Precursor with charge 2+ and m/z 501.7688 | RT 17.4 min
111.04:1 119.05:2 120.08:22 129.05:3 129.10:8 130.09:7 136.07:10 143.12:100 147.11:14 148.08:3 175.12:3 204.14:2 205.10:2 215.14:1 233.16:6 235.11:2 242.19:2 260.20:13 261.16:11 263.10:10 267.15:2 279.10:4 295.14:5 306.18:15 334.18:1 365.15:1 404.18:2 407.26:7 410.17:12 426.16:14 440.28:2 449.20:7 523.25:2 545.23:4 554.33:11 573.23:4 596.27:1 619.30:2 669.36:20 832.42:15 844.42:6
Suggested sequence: [Carbamidomethyl]-LYDFFIK (confidence 90%)
Modified residues: carbamidomethylation on the N-terminus
Precursor mass error: +0.8 ppm
Intensity explained: 91%
Bonds covered: 6 of 6
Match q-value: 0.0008
Protein: Succinate--CoA ligase [ADP-forming] subunit beta, mitochondrial (scsC, Q55AI5)
Protein positions: 225-231
Species: Dictyostelium discoideum
Order taken from the database: none
Annotation: 147.11 = y1; 260.20 = y2; 407.26 = y3; 554.33 = y4; 669.36 = y5; 832.42 = y6; 334.18 = b2; 449.20 = b3; 596.27 = b4; 129.10 = y1-H2O; 130.09 = y1-NH3; 242.19 = y2-H2O; 143.12 = a1; 306.18 = a2; 233.16 = FI-CO internal; 235.11 = DF-CO internal; 261.16 = FI internal; 263.10 = DF internal; 267.15 = FF-CO internal; 279.10 = YD internal; 295.14 = FF internal; 410.17 = DFF internal; 426.16 = YDF internal; 523.25 = DFFI internal; 573.23 = YDFF internal; 120.08 = F immonium; 136.07 = Y immonium

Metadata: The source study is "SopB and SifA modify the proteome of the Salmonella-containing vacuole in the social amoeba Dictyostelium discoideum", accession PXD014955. The study covers Dictyostelium discoideum and Salmonella enterica subsp. enterica serovar Typhimurium str. 14028S. Conditions of this sample: fraction: gel slice 6. The peptides come from proteins digested with trypsin. Setup: Q Exactive, HCD.